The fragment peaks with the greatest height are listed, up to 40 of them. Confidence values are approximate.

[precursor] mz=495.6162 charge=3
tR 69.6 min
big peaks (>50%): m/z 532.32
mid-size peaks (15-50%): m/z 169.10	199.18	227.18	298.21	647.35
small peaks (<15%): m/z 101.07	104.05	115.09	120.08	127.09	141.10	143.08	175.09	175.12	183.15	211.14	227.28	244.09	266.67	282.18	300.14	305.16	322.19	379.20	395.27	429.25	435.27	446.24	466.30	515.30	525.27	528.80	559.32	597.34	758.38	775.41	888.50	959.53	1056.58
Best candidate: LIAMPALQDPIFR
Probability: 0.99
PTMs: none; Calculated monoisotopic mass: 1483.8221 Da; Neutral mass: 1483.827 Da; Cleavage: one end was not made by the enzyme
Assigned peaks: 101.07 [imm Q] | 104.05 [imm M] | 120.08 [imm F] | 141.10 [internal-PA-CO] | 169.10 [internal-PA] | 175.12 [y(1)] | 183.15 [internal-PI-CO] | 199.18 [a(2)] | 211.14 [internal-PI] | 227.18 [b(2)] | 244.09 [internal-QD] | 266.67 [y(4)(2+)] | 282.18 [internal-PAL] | 298.21 [b(3)] | 300.14 [internal-AMP] | 305.16 [y(2)-NH3] | 322.19 [y(2)] | 379.20 [y(6)-H2O(2+)] | 429.25 [b(4)] | 435.27 [y(3)] | 515.30 [y(4)-NH3] | 525.27 [internal-PALQD] | 528.80 [y(9)(2+)] | 532.32 [y(4)] | 597.34 [b(6)] | 647.35 [y(5)] | 758.38 [y(6)-NH3] | 775.41 [y(6)] | 888.50 [y(7)] | 959.53 [y(8)] | 1056.58 [y(9)]

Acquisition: Digest: trypsin. Fragmentation method: HCD.